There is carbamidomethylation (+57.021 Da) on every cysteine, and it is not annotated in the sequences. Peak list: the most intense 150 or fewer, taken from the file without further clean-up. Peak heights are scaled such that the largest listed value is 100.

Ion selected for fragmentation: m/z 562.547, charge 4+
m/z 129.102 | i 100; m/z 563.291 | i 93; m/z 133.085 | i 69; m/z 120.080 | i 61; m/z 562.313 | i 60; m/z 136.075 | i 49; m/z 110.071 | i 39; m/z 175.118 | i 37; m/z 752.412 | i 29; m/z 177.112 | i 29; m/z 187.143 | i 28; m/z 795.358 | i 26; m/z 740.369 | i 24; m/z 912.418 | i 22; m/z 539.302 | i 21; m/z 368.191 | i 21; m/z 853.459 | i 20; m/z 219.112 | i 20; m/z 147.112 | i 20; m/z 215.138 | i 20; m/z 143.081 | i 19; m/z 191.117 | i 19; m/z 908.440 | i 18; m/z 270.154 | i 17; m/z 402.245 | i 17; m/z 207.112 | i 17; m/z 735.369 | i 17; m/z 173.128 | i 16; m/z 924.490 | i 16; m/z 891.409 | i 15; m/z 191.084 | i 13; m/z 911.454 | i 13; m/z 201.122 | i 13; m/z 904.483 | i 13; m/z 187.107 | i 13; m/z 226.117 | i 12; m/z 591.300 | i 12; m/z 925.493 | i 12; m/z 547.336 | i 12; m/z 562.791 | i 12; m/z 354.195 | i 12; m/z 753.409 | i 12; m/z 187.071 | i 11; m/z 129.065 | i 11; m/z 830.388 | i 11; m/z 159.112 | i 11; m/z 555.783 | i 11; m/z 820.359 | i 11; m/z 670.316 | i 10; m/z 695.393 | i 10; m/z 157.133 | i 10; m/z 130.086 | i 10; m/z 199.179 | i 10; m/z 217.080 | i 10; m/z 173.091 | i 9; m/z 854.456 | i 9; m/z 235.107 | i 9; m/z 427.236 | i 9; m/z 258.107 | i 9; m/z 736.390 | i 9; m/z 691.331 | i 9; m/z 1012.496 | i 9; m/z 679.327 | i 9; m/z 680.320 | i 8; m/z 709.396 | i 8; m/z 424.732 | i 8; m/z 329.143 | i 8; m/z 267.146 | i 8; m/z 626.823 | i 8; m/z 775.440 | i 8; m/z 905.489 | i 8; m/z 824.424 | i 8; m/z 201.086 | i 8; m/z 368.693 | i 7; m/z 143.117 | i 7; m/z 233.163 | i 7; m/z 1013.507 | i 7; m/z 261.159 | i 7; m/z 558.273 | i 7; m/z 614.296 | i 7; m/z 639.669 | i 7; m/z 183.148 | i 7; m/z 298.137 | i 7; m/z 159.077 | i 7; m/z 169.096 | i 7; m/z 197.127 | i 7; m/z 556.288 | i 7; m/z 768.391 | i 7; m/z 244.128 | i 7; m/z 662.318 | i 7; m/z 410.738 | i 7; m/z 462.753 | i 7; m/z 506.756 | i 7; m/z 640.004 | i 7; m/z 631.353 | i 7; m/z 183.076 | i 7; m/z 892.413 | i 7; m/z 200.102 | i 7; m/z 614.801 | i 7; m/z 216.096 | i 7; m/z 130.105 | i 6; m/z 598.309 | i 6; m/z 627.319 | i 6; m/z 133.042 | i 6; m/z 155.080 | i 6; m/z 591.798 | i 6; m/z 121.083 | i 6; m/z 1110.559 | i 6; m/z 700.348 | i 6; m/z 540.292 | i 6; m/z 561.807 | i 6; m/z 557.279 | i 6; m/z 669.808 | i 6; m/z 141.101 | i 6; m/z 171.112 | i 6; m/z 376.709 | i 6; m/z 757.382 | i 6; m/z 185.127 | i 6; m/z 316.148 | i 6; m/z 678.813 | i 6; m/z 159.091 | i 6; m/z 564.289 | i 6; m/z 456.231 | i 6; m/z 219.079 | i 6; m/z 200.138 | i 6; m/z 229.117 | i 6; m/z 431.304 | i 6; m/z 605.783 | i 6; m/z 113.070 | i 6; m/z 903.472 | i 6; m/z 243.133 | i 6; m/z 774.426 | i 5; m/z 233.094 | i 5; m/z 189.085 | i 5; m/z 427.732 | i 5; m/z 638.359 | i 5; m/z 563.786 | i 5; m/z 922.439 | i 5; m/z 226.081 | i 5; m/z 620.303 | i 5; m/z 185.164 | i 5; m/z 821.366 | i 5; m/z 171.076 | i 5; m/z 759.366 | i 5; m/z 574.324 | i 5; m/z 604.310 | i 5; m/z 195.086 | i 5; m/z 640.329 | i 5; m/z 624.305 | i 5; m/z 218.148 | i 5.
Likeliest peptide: SDKPIGHLFAAGEATGGVHGAVR (confidence 99%)
Modified residues: none | Chemical formula: C98H155N31O30 | Bond coverage: 14 of 22 | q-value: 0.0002 | Order not shown by the fragments: S1-K3, P4-G6, G12-E13, G17-V18, G20-V22
What each peak is:
110.071  immonium H
120.080  immonium F
121.083  immonium F isotope
175.118  y1
200.102  internal AAG
216.096  internal TGG
258.107  internal AGE
270.154  y5^2
329.143  internal AAGE
368.191  b7^2
368.693  b7^2 isotope
376.709  y8^2
402.245  y4
424.732  b8^2
427.236  y9^2
462.753  y10^2
539.302  y5
555.783  y12^2
556.288  y12^2 isotope
591.300  y13^2
591.798  y13^2 isotope
598.309  b6
626.823  y14^2
627.319  y14^2 isotope
639.669  y20^3
640.004  y20^3 isotope
695.393  y7
700.348  y15^2
735.369  b7
752.412  y8
753.409  y8 isotope
853.459  y9
854.456  y9 isotope
924.490  y10
925.493  y10 isotope
1110.559  y12

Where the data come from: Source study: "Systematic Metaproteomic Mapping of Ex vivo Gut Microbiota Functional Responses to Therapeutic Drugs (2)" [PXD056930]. Recorded for this sample: organism: human gut metagenome; material: feces (ex vivo cultured gut microbiota). Proteolysis was carried out with trypsin. The instrument in this experiment was Orbitrap Exploris 480; ions were fragmented by HCD.